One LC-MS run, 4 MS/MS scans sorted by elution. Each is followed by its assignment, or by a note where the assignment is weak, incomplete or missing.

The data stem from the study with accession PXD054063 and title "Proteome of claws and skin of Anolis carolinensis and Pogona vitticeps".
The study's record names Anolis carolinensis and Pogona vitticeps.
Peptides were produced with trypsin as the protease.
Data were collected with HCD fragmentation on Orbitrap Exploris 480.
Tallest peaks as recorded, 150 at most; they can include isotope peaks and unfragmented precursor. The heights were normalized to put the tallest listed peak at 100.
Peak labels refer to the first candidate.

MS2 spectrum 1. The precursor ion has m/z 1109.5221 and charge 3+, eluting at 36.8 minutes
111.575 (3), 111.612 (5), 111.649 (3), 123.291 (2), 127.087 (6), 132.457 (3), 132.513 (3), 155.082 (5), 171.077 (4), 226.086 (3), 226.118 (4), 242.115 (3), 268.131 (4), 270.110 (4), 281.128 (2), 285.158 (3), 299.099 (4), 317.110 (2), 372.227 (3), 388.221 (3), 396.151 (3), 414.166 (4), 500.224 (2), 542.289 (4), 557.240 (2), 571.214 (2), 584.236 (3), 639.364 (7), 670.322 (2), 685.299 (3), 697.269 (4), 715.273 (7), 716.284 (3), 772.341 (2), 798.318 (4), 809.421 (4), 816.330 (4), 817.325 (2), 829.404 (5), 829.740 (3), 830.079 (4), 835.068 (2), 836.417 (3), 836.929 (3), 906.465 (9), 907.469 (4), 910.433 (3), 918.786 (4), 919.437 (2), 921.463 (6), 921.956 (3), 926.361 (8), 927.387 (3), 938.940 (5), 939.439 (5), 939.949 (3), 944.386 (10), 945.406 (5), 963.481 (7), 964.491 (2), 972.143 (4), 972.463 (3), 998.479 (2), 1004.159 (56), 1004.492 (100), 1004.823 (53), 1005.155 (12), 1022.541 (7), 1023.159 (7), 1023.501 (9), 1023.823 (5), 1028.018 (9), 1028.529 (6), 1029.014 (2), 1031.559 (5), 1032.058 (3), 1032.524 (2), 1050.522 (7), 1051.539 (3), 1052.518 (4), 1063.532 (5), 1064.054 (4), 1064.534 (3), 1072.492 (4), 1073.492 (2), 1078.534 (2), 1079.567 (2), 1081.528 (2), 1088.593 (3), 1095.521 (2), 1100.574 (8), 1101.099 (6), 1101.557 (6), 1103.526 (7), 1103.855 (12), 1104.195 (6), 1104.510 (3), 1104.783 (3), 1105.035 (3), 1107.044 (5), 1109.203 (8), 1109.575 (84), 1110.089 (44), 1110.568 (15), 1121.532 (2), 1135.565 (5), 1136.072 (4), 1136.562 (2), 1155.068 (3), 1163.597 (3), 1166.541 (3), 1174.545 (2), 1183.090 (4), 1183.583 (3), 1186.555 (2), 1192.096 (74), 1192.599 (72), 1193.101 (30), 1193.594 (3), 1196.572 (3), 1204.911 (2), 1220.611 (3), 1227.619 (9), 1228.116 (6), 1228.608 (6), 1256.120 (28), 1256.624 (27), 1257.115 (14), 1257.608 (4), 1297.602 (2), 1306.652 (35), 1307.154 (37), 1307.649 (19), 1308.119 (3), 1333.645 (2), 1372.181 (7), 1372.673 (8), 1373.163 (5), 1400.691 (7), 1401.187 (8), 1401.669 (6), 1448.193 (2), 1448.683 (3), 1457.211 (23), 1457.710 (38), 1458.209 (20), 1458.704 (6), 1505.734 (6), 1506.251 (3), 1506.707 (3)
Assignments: 127.087 = int. GP-CO | 155.082 = int. GP | 171.077 = int. P[Oxidation]G | 242.115 = int. SGP | 268.131 = int. GPP[Oxidation] | 299.099 = b4-H2O | 317.110 = b4 | 372.227 = y4 | 396.151 = b5-H2O | 414.166 = b5 | 500.224 = int. PP[Oxidation]GMT | 542.289 = y6 | 557.240 = int. PP[Oxidation]GMTG | 584.236 = b7 | 697.269 = b8-H2O | 715.273 = b8 | 798.318 = b9-H2O | 809.421 = y9 | 816.330 = b9 | 836.417 = y19++ | 906.465 = y10 | 907.469 = y10 iso1 | 921.463 = y21++ | 926.361 = b11-H2O | 944.386 = b11 | 963.481 = y11 | 964.491 = y11 iso1 | 1023.159 = y35+++ | 1023.501 = y35+++ iso1 | 1028.018 = y23++ | 1032.524 = y12-H2O | 1050.522 = y12 | 1063.532 = y24++ | 1103.526 = parent-H2O+++ | 1103.855 = parent-H2O+++ iso1 | 1104.195 = parent-H2O+++ iso2 | 1107.044 = y25++ | 1135.565 = y26++ | 1136.072 = y26++ iso1 | 1163.597 = y13 | 1183.090 = y27-H2O++ | 1183.583 = y27-H2O++ iso1 | 1192.096 = y27++ | 1192.599 = y27++ iso1 | 1193.101 = y27++ iso2 | 1193.594 = y27++ iso3 | 1220.611 = y14 | 1227.619 = y28++ | 1228.116 = y28++ iso1 | 1228.608 = y28++ iso2 | 1256.120 = y29++ | 1256.624 = y29++ iso1 | 1257.115 = y29++ iso2 | 1257.608 = y29++ iso3 | 1306.652 = y30++ | 1307.154 = y30++ iso1 | 1307.649 = y30++ iso2 | 1308.119 = b30++ | 1372.181 = y31++ | 1372.673 = y31++ iso1 | 1400.691 = y32++ | 1401.187 = y32++ iso1 | 1448.193 = y33-H2O++ | 1448.683 = y33-H2O++ iso1 | 1457.211 = y33++ | 1457.710 = y33++ iso1 | 1458.209 = y33++ iso2 | 1458.704 = y33++ iso3 | 1505.734 = y34++
ID: GDSGPP[Oxidation]GMTGAP[Oxidation]GSAGRP[Oxidation]GP[Oxidation]P[Oxidation]GPAGISGPPGP[Oxidation]P[Oxidation]GPAGK
Match probability: 0.75
Other contenders: none

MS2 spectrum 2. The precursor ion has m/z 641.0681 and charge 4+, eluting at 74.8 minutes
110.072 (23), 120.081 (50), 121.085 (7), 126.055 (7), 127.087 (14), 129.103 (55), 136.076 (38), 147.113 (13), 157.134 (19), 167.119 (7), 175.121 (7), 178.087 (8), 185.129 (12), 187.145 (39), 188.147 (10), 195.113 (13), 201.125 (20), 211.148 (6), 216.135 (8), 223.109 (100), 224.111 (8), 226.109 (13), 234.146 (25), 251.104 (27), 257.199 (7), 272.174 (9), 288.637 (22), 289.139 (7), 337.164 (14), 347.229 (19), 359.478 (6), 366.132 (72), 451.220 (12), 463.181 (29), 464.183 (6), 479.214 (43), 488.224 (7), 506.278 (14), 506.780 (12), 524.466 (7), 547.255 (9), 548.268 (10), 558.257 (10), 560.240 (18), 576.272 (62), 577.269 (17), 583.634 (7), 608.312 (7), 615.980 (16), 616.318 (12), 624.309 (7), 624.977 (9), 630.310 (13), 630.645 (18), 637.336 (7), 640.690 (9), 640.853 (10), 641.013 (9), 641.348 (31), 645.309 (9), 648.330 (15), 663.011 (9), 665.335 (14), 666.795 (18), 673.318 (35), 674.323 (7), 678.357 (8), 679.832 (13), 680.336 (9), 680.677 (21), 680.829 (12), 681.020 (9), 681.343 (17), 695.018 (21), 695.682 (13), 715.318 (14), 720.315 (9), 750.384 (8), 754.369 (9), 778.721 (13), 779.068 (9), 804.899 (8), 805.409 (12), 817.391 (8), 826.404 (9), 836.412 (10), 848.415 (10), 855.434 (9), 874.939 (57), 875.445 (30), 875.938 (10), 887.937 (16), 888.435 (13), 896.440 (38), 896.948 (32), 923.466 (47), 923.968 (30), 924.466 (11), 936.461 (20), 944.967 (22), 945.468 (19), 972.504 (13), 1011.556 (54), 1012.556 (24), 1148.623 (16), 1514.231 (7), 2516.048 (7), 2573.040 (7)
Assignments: -
ID: not identified

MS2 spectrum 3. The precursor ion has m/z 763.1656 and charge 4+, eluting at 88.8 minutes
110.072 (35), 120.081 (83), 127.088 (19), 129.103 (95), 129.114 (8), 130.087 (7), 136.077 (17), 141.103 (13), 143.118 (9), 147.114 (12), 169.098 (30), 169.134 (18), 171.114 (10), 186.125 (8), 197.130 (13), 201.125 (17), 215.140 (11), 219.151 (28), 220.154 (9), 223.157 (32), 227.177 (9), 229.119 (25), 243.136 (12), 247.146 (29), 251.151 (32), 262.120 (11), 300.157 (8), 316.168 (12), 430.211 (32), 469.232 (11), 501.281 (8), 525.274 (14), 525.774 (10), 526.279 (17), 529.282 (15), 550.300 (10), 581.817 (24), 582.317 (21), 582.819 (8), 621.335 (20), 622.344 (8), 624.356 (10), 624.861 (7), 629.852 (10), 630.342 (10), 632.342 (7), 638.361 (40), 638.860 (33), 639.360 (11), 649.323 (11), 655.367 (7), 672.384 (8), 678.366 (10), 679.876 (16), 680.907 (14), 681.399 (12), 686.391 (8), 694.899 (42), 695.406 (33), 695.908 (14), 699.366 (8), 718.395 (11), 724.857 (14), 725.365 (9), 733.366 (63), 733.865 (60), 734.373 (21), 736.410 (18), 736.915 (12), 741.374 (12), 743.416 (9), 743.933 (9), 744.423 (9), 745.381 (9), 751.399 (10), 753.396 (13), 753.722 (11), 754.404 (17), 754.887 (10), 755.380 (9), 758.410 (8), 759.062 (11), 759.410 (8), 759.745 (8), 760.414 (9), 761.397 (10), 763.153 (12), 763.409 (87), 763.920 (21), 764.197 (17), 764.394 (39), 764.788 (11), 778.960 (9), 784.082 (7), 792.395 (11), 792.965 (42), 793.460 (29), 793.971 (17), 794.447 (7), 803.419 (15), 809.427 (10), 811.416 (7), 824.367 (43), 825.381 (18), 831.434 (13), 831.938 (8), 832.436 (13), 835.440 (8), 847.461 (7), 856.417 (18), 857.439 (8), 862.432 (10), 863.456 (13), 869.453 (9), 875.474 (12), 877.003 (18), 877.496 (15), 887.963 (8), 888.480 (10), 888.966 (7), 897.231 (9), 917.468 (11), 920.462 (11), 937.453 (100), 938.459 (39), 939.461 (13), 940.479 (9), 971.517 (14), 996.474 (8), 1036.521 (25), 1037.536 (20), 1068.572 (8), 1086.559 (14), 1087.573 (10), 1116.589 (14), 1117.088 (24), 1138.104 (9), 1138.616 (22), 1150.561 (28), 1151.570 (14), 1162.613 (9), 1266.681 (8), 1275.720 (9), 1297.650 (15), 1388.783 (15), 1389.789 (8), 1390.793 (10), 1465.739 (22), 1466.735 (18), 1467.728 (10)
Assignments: 110.072 = H immonium | 120.081 = F immonium | 129.103 = y1-H2O | 130.087 = y1-NH3 | 141.103 = int. PA-CO | 147.114 = y1 | 169.098 = int. PA | 169.134 = int. PV-CO | 197.130 = int. PV | 201.125 = int. DL-CO | 215.140 = int. EL-CO | 223.157 = a2 | 227.177 = int. LI | 229.119 = int. DL | 243.136 = int. EL | 251.151 = b2 | 262.120 = int. FN | 300.157 = int. IAD | 316.168 = int. PAF | 430.211 = int. PAFN | 469.232 = y10++ | 525.274 = b10++ | 525.774 = b10++ iso1 | 526.279 = y5 | 529.282 = int. PAFNV | 550.300 = b5 | 581.817 = b11++ | 582.317 = b11++ iso1 | 582.819 = b11++ iso2 | 621.335 = b6 | 622.344 = b6 iso1 | 629.852 = b12-NH3++ | 638.361 = b12++ | 638.860 = b12++ iso1 | 639.360 = b12++ iso2 | 649.323 = y13++ | 678.366 = b7 | 686.391 = b13-NH3++ | 694.899 = b13++ | 695.406 = b13++ iso1 | 695.908 = b13++ iso2 | 724.857 = y15-NH3++ | 725.365 = y15-NH3++ iso1 | 733.366 = y15++ | 733.865 = y15++ iso1 | 734.373 = y15++ iso2 | 743.416 = b14++ | 792.395 = b8 | 792.965 = b15++ | 793.460 = b15++ iso1 | 824.367 = y9 | 831.434 = y17++ | 831.938 = y17++ iso1 | 832.436 = y17++ iso2 | 877.003 = b17++ | 887.963 = y18++ | 937.453 = y10 | 938.459 = y10 iso1 | 939.461 = y10 iso2 | 971.517 = y29+++ | 1036.521 = y11 | 1150.561 = y12 | 1151.570 = y12 iso1 | 1162.613 = b11 | 1275.720 = b12 | 1297.650 = y13 | 1388.783 = b13 | 1389.789 = b13 iso1 | 1390.793 = b13 iso2 | 1465.739 = y15 | 1466.735 = y15 iso1 | 1467.728 = y15 iso2
ID: HIADLAGNKELILPVPAFNVIN[Ammonia-loss]GGSHAGNK
Match probability: 0.60
Other contenders: HIADLAGNKELILPVPAFNVINGGSHAGN[Ammonia-loss]K - 0.10
Same sequence; the site is what is uncertain.

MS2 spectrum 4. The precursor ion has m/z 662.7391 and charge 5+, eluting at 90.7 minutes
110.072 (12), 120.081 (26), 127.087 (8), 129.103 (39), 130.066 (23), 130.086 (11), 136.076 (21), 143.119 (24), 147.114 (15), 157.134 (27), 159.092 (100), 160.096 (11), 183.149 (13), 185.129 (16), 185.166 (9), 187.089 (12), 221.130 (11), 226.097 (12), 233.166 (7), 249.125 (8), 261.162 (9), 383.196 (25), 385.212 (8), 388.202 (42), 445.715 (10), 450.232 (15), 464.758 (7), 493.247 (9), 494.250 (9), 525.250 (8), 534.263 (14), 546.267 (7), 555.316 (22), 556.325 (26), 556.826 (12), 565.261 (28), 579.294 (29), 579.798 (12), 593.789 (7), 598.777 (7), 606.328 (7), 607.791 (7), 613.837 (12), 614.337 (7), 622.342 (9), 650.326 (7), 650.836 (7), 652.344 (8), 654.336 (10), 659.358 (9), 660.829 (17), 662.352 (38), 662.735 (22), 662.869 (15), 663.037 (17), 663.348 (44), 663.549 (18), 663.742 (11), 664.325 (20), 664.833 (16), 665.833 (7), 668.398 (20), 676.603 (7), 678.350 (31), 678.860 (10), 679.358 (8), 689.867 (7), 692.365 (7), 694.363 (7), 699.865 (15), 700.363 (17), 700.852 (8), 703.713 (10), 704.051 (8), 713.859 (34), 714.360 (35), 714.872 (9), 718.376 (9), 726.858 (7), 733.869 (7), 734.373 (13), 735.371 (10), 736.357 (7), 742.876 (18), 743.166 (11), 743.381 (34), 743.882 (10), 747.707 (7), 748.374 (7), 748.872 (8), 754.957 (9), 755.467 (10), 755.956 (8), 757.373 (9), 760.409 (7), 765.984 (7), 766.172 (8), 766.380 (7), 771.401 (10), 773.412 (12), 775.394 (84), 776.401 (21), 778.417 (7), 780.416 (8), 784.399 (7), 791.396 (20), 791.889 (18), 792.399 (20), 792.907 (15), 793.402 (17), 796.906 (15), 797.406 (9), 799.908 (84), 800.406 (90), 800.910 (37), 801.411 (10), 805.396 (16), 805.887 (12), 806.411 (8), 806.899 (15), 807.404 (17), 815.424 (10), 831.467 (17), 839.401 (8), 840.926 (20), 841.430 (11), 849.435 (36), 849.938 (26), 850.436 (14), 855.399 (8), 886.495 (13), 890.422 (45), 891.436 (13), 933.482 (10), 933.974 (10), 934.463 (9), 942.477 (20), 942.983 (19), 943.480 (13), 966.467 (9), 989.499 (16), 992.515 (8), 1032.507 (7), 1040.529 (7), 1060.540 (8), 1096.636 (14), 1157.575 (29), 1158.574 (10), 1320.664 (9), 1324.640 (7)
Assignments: 110.072 = H immonium | 120.081 = F immonium | 129.103 = y1-H2O | 130.086 = y1-NH3 | 143.119 = a2 | 147.114 = y1 | 159.092 = W immonium | 160.096 = W immonium iso1 | 388.202 = y3-H2O | 493.247 = y4 | 525.250 = b9-H2O++ | 556.325 = y9++ | 556.826 = y9++ iso1 | 598.777 = b10-H2O++ | 606.328 = y5 | 607.791 = b10++ | 613.837 = y10++ | 614.337 = y10++ iso1 | 662.735 = parent^5 | 678.350 = y11++ | 713.859 = b12++ | 714.360 = b12++ iso1 | 733.869 = y12-H2O++ | 734.373 = y12-NH3++ | 742.876 = y12++ | 791.396 = y13-NH3++ | 799.908 = y13++ | 800.406 = y13++ iso1 | 800.910 = y13++ iso2 | 801.411 = y13++ iso3 | 806.899 = b13++ | 807.404 = b13++ iso1 | 840.926 = y14-NH3++ | 841.430 = y14-NH3++ iso1 | 849.435 = y14++ | 849.938 = y14++ iso1 | 850.436 = y14++ iso2 | 933.482 = y15-H2O++ | 942.477 = y15++ | 942.983 = y15++ iso1 | 943.480 = y15++ iso2
ID: GIWHNDN[Deamidated]KTFLVWVNEEDHLRVISMQK
Match probability: 0.40
Other contenders: GIWHN[Deamidated]DNKTFLVWVNEEDHLRVISMQK - 0.40
Same sequence; the site is what is uncertain.